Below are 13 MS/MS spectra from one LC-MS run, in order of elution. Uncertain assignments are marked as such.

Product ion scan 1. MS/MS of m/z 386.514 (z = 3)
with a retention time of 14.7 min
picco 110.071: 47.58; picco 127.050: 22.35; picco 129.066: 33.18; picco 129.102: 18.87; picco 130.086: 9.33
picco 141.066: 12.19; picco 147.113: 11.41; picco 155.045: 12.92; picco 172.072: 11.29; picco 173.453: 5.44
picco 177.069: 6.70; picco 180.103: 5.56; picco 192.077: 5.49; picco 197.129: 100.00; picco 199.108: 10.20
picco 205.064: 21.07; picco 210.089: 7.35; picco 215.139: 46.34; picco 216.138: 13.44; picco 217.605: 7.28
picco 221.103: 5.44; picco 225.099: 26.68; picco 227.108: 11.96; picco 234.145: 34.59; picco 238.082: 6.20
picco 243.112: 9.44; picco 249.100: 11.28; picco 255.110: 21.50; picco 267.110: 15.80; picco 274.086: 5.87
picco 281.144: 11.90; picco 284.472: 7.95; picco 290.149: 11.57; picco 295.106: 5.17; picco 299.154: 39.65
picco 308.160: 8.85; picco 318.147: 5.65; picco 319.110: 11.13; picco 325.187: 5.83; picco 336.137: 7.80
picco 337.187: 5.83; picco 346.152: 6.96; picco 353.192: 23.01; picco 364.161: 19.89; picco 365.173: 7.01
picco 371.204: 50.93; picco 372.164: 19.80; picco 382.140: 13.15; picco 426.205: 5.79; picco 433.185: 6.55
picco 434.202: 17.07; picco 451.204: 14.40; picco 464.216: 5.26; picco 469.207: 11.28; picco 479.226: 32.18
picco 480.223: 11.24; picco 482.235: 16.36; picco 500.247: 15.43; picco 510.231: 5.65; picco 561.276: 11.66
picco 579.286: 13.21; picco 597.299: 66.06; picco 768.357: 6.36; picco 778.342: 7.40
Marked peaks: 110.071 immonium H, 129.102 y1-H2O, 130.086 y1-NH3, 147.113 y1, 215.139 a2, 216.138 y2-H2O, 234.145 y2, 290.149 y5-H2O++, 299.154 y5++, 318.147 int IM(ox)G, 319.110 int M(ox)GN, 346.152 int PEH-H2O, 353.192 y3-H2O, 364.161 int PEH, 371.204 y3, 482.235 y4-H2O, 500.247 y4, 579.286 y5-H2O, 597.299 y5, 768.357 y7
Candidate: EIM(ox)GNPEHSK
Estimated confidence: confident, 99%

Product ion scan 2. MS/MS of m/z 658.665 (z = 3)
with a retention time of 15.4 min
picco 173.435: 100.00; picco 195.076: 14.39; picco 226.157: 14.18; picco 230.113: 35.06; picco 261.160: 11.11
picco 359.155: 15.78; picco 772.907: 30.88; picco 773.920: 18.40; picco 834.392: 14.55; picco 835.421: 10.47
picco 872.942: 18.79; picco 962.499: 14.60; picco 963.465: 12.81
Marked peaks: 226.157 int PK, 230.113 b2, 261.160 y2, 359.155 b3, 772.907 y13++, 834.392 y7, 872.942 y15++, 962.499 y8
Candidate: TQEAPKEEVKETQNTNK
Estimated confidence: probable, 90%

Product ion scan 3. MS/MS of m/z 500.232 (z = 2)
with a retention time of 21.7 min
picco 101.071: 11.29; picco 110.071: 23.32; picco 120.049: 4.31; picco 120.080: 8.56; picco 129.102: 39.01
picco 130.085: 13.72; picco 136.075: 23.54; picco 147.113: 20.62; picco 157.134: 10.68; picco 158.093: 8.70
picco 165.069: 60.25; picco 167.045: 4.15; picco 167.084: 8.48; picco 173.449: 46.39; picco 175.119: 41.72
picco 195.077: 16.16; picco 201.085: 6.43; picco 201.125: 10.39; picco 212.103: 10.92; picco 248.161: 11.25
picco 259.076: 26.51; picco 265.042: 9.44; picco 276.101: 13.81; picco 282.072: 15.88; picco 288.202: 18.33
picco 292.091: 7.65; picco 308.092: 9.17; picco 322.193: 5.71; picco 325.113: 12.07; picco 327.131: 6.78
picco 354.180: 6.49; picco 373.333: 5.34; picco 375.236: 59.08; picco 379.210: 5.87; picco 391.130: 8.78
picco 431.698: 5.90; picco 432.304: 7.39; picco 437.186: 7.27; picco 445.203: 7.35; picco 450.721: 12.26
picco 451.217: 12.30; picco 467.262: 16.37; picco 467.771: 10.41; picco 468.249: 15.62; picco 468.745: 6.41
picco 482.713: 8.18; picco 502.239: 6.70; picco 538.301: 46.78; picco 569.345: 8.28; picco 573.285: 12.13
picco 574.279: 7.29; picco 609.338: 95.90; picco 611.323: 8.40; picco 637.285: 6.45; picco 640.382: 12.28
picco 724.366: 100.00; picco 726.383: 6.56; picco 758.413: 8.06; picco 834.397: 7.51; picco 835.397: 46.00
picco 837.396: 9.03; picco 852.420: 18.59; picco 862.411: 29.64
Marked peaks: 101.071 immonium Q, 120.049 a1, 136.075 immonium Y, 158.093 y1-NH3, 175.119 y1, 201.125 int SL, 212.103 b2-CH4SO, 259.076 b2-NH3, 276.101 b2, 288.202 y2, 327.131 b3-CH4SO, 375.236 y3, 391.130 b3, 538.301 y4, 609.338 y5, 724.366 y6, 835.397 y7-NH3, 852.420 y7
Candidate: M(ox)QDAYSLR
Estimated confidence: confident, 99%

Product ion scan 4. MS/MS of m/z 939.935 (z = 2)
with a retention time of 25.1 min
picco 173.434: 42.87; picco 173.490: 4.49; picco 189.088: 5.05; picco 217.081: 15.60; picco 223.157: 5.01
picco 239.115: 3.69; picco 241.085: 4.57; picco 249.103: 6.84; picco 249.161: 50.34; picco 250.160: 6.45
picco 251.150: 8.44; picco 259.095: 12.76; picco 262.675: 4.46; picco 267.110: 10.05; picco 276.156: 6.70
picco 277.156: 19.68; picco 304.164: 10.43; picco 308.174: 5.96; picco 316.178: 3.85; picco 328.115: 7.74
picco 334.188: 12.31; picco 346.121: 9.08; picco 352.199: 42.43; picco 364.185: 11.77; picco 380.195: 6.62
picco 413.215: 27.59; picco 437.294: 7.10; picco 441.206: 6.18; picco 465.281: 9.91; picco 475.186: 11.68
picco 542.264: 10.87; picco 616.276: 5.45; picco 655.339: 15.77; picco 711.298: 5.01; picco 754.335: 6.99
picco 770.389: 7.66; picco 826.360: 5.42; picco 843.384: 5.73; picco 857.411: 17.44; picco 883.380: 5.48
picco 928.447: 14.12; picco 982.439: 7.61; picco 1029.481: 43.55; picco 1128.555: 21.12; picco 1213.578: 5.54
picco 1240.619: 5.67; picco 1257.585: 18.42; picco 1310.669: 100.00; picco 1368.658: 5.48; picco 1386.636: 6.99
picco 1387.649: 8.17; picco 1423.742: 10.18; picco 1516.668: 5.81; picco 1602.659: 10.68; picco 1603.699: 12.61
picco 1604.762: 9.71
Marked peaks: 249.161 a2, 276.156 y2, 277.156 b2, 364.185 b3, 380.195 int LEH, 413.215 y3, 542.264 y4, 655.339 y5, 857.411 y7, 928.447 y8, 1029.481 y9, 1128.555 y10, 1257.585 y11, 1386.636 y12, 1387.649 y12 13C, 1603.699 b14
Candidate: YLSEEEVTASDLEHEK
Estimated confidence: confident, 99%

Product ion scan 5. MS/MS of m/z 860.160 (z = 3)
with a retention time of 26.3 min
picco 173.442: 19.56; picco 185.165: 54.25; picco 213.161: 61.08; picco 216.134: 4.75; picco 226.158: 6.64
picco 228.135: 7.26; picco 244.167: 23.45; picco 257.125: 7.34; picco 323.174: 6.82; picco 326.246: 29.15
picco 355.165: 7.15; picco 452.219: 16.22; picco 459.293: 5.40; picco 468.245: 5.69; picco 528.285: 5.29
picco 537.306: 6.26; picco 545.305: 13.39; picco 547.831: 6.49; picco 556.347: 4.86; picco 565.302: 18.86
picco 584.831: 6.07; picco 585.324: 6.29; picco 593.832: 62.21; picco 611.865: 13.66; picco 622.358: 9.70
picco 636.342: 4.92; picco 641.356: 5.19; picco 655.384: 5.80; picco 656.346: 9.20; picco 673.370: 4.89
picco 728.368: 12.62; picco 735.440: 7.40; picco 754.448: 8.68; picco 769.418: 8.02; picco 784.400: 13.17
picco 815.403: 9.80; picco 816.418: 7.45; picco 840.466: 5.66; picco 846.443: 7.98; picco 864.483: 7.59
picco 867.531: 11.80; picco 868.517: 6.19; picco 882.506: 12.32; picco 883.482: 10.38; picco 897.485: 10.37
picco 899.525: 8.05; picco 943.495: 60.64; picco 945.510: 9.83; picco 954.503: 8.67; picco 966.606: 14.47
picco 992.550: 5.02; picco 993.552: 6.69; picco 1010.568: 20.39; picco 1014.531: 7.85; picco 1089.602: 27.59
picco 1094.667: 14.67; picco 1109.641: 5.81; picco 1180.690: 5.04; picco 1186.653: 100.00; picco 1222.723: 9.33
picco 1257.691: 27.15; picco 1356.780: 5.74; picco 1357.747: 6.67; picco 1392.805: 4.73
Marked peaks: 185.165 a2, 213.161 b2, 216.134 int SK, 226.158 y2-H2O, 228.135 int IN, 244.167 y2, 257.125 int QQ, 323.174 int PPQ, 326.246 b3, 355.165 int PQE, 452.219 int PPQE, 459.293 y4, 468.245 int PQEI, 545.305 y9++, 547.831 b10++, 565.302 int PPQEI, 584.831 y10-H2O++, 585.324 y10-NH3++, 593.832 y10++, 611.865 b11++, 622.358 y5, 728.368 int PPQEIY, 735.440 y6, 864.483 y7, 867.531 b8, 966.606 b9, 992.550 y8, 1089.602 y9, 1094.667 b10, 1186.653 y10, 1222.723 b11, 1257.691 y11, 1356.780 y12, 1392.805 b13
Candidate: IVLINKGEVQQVAPPQEIYSKPK
Estimated confidence: confident, 99%

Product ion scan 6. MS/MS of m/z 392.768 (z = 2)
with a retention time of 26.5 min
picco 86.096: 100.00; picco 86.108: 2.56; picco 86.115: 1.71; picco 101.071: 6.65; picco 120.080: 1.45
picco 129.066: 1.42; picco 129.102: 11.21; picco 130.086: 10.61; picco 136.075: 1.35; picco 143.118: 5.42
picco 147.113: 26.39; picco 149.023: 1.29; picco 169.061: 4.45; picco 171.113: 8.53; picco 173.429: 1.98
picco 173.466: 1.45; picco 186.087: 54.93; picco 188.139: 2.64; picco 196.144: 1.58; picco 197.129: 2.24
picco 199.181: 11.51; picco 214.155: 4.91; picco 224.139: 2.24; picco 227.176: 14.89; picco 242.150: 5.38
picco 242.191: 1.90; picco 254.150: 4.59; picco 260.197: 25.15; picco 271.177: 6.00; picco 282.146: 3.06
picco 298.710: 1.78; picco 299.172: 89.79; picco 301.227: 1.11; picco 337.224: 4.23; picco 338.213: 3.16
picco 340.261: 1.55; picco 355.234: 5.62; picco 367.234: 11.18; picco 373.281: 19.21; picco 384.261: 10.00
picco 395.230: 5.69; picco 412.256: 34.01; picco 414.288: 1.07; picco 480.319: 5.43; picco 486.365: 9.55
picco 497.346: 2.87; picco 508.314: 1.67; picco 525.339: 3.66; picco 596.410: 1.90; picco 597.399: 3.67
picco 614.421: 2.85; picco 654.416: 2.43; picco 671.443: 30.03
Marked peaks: 86.096 immonium L/I, 101.071 immonium Q, 129.102 y1-H2O, 130.086 y1-NH3, 143.118 a2, 147.113 y1, 171.113 b2, 186.087 int GQ, 199.181 int IL-CO, 214.155 int QI-CO, 227.176 int IL, 242.150 int QI, 260.197 y2, 271.177 a3, 282.146 b3-NH3, 299.172 b3, 340.261 int ILI, 355.234 int QIL, 373.281 y3, 384.261 a4, 395.230 b4-NH3, 412.256 b4, 486.365 y4, 497.346 a5, 508.314 b5-NH3, 525.339 b5, 597.399 y5-NH3, 614.421 y5, 654.416 y6-NH3, 671.443 y6
Candidate: IGQILIK
Estimated confidence: confident, 99%

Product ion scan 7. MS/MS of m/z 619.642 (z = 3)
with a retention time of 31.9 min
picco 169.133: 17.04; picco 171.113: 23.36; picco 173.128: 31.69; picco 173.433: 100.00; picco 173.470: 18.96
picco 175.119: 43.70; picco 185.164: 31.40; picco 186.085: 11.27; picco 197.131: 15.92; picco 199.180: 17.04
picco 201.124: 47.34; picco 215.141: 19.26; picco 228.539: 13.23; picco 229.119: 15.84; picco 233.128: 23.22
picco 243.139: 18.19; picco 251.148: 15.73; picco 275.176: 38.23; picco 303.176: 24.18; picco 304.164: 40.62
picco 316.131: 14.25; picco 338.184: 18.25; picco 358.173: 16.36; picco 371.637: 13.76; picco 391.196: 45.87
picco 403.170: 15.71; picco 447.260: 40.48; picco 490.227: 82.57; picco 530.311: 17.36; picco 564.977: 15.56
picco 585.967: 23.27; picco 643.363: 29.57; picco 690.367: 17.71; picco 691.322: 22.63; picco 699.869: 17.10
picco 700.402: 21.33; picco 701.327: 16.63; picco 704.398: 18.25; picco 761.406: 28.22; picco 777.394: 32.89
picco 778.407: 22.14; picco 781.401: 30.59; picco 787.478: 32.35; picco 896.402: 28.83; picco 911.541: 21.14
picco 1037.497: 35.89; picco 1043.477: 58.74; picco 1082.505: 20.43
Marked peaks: 171.113 a2, 175.119 y1, 304.164 y2, 391.196 y6++, 490.227 y4, 777.394 b13++, 896.402 y7, 1043.477 y8
Candidate: TPM(ox)LELIFDYKGEER
Estimated confidence: probable, 90%

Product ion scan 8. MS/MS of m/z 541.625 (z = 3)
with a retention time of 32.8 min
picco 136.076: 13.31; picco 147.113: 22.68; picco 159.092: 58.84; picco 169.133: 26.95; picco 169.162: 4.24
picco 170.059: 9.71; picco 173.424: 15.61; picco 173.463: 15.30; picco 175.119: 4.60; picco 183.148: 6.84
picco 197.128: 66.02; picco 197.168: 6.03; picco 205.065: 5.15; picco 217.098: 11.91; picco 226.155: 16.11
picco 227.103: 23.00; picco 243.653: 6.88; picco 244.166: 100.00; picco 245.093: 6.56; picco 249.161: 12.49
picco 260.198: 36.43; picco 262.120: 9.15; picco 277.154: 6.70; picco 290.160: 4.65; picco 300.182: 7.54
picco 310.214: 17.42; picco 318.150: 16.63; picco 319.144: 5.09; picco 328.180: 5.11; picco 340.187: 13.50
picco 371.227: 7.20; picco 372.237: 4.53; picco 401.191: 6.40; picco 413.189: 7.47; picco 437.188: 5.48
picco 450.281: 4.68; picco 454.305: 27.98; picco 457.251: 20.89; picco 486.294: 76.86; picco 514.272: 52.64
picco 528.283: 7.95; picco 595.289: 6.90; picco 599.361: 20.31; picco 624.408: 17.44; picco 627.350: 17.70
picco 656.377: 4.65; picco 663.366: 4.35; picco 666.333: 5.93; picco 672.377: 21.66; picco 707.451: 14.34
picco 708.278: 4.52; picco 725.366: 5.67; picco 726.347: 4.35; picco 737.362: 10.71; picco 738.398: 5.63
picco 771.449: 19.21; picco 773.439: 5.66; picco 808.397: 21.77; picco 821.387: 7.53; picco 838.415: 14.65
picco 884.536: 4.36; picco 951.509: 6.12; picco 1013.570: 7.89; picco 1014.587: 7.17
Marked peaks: 136.076 immonium Y, 147.113 y1, 159.092 immonium W, 243.653 y4++, 245.093 b2-NH3, 260.198 y2, 262.120 b2, 319.144 b3, 328.180 y5-NH3++, 340.187 int PEL, 371.227 y3-H2O, 486.294 y4, 528.283 int DLLW, 672.377 y5, 738.398 y12++, 821.387 b7-NH3, 838.415 b7, 951.509 b8, 1013.570 y8
Candidate: FNGYKDLLWPELK
Estimated confidence: confident, 99%

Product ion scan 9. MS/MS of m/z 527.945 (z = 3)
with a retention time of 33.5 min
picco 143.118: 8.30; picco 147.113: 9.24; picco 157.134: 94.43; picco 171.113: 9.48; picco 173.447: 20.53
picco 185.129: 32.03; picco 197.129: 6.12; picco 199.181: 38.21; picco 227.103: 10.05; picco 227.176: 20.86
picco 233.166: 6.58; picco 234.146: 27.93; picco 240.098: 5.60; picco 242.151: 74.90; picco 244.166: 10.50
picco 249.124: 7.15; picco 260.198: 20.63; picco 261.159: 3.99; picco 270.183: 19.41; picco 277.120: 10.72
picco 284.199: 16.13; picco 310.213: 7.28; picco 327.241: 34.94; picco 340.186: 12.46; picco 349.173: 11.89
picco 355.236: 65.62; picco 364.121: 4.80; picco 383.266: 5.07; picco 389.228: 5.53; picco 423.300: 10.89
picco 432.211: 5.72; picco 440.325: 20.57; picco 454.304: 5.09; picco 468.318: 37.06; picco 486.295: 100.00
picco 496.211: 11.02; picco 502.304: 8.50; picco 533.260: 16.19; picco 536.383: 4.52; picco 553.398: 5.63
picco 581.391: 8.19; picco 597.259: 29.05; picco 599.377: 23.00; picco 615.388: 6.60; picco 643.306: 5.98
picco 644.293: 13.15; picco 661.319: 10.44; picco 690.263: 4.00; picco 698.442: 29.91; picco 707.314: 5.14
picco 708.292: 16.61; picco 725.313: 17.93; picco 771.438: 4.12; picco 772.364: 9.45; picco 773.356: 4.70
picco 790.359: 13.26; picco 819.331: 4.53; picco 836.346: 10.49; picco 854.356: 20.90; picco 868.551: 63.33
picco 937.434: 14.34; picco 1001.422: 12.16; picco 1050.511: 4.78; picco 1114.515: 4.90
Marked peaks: 147.113 y1, 199.181 a2, 227.176 b2, 234.146 y2, 240.098 y4-NH3++, 284.199 b3, 327.241 a4, 349.173 y3, 355.236 b4, 364.121 int TM(ox)D, 432.211 y4-CH4SO, 440.325 a5, 468.318 b5, 496.211 y4, 533.260 y5-CH4SO, 597.259 y5, 661.319 y6-CH4SO, 707.314 y6-H2O, 708.292 y6-NH3, 725.313 y6, 790.359 y7-CH4SO, 836.346 y7-H2O, 854.356 y7, 937.434 y8-CH4SO, 1001.422 y8, 1050.511 y9-CH4SO, 1114.515 y9
Candidate: ILGAILFEQTM(ox)DSK
Estimated confidence: confident, 99%
Probable second peptide in the scan: AIGLVIPELK (2+), giving 185.129 b2, 242.151 b3, 260.198 y2, 454.304 b5, 486.295 y4, 599.377 y5, 698.442 y6, 868.551 y8

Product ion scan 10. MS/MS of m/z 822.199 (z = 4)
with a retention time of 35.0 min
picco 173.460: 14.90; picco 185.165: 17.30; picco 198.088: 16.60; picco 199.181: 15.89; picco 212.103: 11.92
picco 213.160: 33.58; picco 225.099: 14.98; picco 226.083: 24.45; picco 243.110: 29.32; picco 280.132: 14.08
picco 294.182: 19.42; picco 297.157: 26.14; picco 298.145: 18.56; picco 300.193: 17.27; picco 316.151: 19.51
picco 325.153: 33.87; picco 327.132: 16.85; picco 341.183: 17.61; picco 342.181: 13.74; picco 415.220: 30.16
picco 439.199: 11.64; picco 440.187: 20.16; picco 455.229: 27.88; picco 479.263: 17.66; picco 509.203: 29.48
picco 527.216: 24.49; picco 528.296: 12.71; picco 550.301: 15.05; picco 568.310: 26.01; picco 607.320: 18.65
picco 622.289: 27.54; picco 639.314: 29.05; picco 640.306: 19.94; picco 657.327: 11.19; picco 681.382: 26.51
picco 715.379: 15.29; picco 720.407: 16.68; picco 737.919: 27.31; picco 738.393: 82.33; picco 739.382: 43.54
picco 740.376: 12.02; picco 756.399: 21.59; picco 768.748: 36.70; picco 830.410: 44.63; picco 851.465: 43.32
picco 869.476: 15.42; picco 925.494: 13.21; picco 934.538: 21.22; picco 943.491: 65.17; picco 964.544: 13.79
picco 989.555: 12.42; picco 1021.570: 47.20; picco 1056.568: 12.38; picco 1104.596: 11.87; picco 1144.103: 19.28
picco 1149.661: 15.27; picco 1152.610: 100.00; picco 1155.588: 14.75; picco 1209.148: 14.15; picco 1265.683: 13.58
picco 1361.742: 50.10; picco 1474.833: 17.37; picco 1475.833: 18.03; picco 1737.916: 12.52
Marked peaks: 185.165 int LV-CO, 212.103 int PN, 213.160 int LV, 225.099 b2-H2O, 226.083 b2-NH3, 243.110 b2, 294.182 y2, 300.193 int SLV, 316.151 int DSL, 325.153 b3-NH3, 327.132 int PND, 341.183 int PDK, 342.181 b3, 415.220 int VDSL, 439.199 b4-H2O, 455.229 int PNDK, 479.263 y4, 527.216 b5-NH3, 568.310 int PNDKL, 607.320 y5, 639.314 b6-H2O, 657.327 b6, 681.382 y12++, 715.379 int PNDKLF, 720.407 y6, 737.919 y13++, 756.399 b7, 768.748 y20+++, 851.465 b8-H2O, 869.476 b8, 934.538 y8, 964.544 b9-H2O, 989.555 y17++, 1021.570 y9, 1144.103 y20-NH3++, 1149.661 y10, 1152.610 y20++, 1209.148 y21++, 1361.742 y12, 1474.833 y13, 1475.833 y13 13C
Candidate: QNVDSLVIIPNDKLFDLPDKSITLQNAFK
Estimated confidence: confident, 99%

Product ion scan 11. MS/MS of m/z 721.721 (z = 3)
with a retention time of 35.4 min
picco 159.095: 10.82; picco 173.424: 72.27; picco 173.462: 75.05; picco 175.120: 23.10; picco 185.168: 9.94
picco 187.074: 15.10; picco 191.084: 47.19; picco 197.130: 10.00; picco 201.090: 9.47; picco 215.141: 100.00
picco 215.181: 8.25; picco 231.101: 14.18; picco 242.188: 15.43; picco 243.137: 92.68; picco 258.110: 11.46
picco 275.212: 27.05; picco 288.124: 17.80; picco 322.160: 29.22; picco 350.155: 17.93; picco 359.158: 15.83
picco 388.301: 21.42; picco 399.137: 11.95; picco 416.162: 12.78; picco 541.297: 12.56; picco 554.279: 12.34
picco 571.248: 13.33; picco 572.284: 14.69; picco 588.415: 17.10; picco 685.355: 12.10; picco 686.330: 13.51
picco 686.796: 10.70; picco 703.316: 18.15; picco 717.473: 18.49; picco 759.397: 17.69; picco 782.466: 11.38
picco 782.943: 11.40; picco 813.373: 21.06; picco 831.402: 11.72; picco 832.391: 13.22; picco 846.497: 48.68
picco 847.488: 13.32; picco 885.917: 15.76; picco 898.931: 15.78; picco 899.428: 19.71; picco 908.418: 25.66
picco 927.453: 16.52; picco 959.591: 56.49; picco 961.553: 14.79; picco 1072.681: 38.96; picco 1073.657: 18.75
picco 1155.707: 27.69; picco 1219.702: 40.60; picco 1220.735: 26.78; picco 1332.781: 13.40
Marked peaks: 215.141 a2, 243.137 b2, 258.110 int GEA, 275.212 y2, 288.124 int ETG, 359.158 int TGEA, 388.301 y3, 588.415 y5, 717.473 y6, 813.373 b8-H2O, 846.497 y7, 959.591 y8, 1072.681 y9, 1155.707 y10-CH4SO, 1219.702 y10, 1332.781 y11
Candidate: LETGEATEIM(ox)ILEESILKK
Estimated confidence: probable, 90%

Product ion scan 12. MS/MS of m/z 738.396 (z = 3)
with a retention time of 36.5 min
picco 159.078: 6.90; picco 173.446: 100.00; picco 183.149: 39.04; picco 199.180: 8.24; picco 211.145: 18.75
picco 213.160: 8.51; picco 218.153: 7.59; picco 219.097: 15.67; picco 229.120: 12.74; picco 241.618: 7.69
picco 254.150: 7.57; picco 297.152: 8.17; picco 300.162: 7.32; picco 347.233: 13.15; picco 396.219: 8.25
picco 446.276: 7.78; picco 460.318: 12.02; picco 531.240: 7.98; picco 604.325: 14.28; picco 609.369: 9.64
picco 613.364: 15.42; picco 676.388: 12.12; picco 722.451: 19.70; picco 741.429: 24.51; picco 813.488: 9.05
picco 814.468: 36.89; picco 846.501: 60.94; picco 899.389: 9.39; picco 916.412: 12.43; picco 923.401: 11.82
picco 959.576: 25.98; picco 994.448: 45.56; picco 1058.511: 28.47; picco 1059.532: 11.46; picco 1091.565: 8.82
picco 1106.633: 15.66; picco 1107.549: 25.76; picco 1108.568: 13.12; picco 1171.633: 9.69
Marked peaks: 347.233 y3, 460.318 y4, 676.388 y6, 846.501 y8, 923.401 b9, 959.576 y9, 994.448 b10, 1106.633 y10, 1107.549 b11
Candidate: KTEASEYGGAIFLGLSELSLK
Estimated confidence: probable, 90%

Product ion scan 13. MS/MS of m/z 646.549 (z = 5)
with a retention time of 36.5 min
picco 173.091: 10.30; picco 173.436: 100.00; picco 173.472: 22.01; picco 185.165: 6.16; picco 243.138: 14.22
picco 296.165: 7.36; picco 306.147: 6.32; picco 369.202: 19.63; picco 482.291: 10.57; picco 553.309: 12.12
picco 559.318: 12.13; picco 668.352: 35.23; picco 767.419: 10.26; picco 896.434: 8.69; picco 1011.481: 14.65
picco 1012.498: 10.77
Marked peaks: 173.091 a2, 296.165 b3-H2O, 369.202 y3, 482.291 y4, 553.309 b10++, 668.352 y6, 767.419 y7, 1011.481 y9
Candidate: EALELVISHLTDKEIGVIASVDEVDAIGHR
Estimated confidence: possible, 60%
Alternatives: other (possible, 40%)

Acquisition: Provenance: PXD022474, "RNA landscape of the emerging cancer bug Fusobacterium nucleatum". Species sampled: Fusobacterium nucleatum subsp. nucleatum ATCC 23726. Sample details: strain: ATCC 23726. The sample was digested using trypsin. How were the spectra acquired? On Orbitrap Fusion, using HCD.